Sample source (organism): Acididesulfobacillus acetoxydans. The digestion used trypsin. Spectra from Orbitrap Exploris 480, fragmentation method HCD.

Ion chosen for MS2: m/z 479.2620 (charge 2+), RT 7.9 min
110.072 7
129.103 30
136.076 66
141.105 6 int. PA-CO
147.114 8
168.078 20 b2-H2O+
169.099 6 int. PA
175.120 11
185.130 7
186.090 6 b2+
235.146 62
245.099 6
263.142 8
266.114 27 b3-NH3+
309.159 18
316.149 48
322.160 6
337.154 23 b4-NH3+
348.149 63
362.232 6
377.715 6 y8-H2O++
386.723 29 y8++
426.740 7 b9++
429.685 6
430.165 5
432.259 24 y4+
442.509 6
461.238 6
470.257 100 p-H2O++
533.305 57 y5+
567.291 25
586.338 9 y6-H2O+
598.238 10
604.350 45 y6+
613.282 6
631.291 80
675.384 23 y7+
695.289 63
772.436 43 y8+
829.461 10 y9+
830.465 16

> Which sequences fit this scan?
QGPAATGRLS
Probability: 0.99